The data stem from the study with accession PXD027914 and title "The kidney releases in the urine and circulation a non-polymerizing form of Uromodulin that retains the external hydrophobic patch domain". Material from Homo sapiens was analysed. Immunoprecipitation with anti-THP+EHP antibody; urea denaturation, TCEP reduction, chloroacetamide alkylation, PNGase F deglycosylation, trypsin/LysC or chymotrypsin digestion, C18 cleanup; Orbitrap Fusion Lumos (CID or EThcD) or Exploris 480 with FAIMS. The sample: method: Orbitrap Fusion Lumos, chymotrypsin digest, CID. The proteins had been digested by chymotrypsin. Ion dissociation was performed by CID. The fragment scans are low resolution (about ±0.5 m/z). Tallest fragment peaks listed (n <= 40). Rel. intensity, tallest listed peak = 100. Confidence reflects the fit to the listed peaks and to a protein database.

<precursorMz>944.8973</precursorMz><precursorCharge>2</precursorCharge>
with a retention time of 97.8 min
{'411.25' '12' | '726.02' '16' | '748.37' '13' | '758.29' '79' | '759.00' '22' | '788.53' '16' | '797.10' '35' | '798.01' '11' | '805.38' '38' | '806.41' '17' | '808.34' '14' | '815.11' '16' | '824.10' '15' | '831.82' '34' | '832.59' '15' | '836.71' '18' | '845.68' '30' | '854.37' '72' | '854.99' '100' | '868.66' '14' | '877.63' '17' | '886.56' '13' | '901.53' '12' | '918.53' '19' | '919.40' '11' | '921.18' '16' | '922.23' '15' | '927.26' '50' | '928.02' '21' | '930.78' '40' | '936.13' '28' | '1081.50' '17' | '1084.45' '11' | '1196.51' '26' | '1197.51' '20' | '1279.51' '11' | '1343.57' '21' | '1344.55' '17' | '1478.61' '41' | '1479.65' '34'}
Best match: LEN[Deamidated]STFDEFGHSINDY (fairly confident)
Formula: C83H113N19O32
Theoretical neutral mass: 1887.7799 Da
Precursor mass error: +0.1 ppm
Matched intensity: 42%
Backbone bonds with an ion: 9 of 15
Protein: Dipeptidyl peptidase 4 (DPP4, P27487)
Residues: 90-105
Residues whose order the peaks leave open: L1-E2, N3-T5, E8-F9, H11-I13
Peak annotations:
411.25,y3
748.37,y6
797.10,b14^2
805.38,y7
806.41,y7 iso1
808.34,b7
824.10,y14^2
854.37,b15^2
936.13,precursor-H2O^2
1081.50,y9
1084.45,b9
1196.51,y10
1197.51,y10 iso1
1343.57,y11
1344.55,y11 iso1
1478.61,b13
1479.65,b13 iso1